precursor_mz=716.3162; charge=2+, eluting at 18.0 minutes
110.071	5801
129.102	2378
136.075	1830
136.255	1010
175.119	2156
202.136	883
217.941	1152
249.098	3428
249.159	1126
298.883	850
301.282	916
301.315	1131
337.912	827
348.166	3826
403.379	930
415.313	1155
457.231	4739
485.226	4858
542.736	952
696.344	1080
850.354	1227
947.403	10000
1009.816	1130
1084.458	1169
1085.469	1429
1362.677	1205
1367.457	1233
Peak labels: y9 947.403 | immonium H 110.071 | b4 485.226 | a4 457.231 | b3 348.166 | b2 249.098 | y1 175.119 | y10 isotope 1085.469 | y8 850.354 | y10 1084.458 | y10^2 542.736
Match: [-17.0265]-QHVHPEETGGSDR 0.90
Error: +0.3 ppm | Intensity explained: 68% | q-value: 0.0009 | Protein: Ribonuclease 4 (RNASE4, P34096) | Protein's organism: Homo sapiens | Measured neutral mass: 1430.618 Da | Stretches of unproven order: Q1-H2, E6-D12

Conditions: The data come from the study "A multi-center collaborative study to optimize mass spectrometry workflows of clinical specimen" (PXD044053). Source species: Homo sapiens. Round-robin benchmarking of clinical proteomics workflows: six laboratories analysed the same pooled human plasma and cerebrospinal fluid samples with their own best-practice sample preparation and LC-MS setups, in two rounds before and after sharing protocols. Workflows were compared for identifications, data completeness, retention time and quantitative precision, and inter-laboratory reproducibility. The peptides come from proteins digested with trypsin. Frag. method: HCD.